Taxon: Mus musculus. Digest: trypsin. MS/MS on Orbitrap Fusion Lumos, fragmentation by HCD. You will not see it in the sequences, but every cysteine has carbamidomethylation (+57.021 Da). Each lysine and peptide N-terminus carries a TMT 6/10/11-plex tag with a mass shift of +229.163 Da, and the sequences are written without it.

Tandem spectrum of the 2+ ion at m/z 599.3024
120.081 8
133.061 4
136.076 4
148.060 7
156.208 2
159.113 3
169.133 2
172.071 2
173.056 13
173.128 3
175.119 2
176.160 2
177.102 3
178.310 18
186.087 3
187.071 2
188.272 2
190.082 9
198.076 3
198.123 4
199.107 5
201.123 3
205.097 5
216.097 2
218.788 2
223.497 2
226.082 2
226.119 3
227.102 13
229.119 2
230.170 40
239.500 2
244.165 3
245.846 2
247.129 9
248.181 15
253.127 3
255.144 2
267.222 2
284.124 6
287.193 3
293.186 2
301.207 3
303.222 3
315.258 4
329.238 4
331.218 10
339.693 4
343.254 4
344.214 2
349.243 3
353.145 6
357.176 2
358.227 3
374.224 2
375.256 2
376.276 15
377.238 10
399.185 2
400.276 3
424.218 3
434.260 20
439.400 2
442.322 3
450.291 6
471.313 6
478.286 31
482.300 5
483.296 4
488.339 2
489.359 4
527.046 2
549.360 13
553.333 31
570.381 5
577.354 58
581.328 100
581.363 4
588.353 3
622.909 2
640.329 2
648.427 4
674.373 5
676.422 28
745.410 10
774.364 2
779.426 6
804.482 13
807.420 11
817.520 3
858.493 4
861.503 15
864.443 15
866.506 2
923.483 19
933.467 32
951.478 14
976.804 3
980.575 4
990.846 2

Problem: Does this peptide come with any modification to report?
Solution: No reportable modification.

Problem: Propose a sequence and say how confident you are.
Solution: FGFPEGSVE
P(correct): 99%

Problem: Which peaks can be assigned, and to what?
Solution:
148.06,y1
247.13,y2
377.24,b1
434.26,b2
581.33,b3
807.42,b5
864.44,b6
951.48,b7
229.12,y2-18
933.47,b7-18
349.24,a1
553.33,a3
779.43,a5
923.48,a7
284.12,int PEG
120.08,F immonium
230.17,intact tag